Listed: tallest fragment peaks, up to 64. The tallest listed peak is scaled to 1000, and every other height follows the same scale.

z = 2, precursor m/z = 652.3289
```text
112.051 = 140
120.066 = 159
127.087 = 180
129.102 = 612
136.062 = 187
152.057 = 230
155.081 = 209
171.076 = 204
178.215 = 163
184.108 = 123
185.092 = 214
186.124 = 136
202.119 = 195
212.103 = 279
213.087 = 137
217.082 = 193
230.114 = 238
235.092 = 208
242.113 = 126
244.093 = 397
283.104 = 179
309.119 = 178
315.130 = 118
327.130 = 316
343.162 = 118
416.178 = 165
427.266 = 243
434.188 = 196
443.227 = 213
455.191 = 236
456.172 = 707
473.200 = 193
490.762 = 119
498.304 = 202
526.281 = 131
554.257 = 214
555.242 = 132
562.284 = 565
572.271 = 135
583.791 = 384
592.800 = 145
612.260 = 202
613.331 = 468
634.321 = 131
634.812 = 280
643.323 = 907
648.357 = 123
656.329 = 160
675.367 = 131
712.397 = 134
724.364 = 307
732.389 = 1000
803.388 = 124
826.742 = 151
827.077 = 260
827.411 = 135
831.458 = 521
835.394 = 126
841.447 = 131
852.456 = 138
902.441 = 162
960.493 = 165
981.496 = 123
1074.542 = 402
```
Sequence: QTNEVGLKQADT [secure]
Elemental formula: C53H90N16O22; Calculated mass: 1302.6416 Da; Explained intensity: 65%; Cleavages seen: 9 of 11; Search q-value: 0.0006; Source protein: Carbamoyl-phosphate synthase [ammonia], mitochondrial (CPS1, P31327); Protein positions: 470-481; Organism: Homo sapiens
Ion assignments: 120.066 -> y1 | 202.119 -> a2 | 212.103 -> b2-H2O | 213.087 -> b2-NH3 | 217.082 -> y2-H2O | 230.114 -> b2 | 235.092 -> y2 | 244.093 -> internal NE | 315.130 -> internal QAD | 327.130 -> b3-NH3 | 343.162 -> internal NEV | 416.178 -> y4-H2O | 427.266 -> internal GLKQ | 434.188 -> y4 | 443.227 -> internal KQAD | 455.191 -> b4-H2O | 456.172 -> b4-NH3 | 473.200 -> b4 | 490.762 -> b9-H2O 2+ | 526.281 -> b10-H2O 2+ | 554.257 -> b5-H2O | 555.242 -> b5-NH3 | 562.284 -> y5 | 572.271 -> b5 | 583.791 -> b11-H2O 2+ | 592.800 -> b11 2+ | 612.260 -> b6-NH3 | 643.323 -> parent-H2O 2+ | 675.367 -> y6 | 724.364 -> b7-H2O | 732.389 -> y7 | 831.458 -> y8 | 852.456 -> b8-H2O | 960.493 -> y9 | 981.496 -> b9-NH3 | 1074.542 -> y10

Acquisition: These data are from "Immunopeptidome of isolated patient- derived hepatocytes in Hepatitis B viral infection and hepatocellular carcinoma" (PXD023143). Material from Homo sapiens was analysed. Recorded for this sample: extract: HLA-I bound peptides (immunoprecipitation). The peptides were analyzed without enzymatic digestion. Spectra were recorded on Orbitrap Fusion Lumos using HCD fragmentation.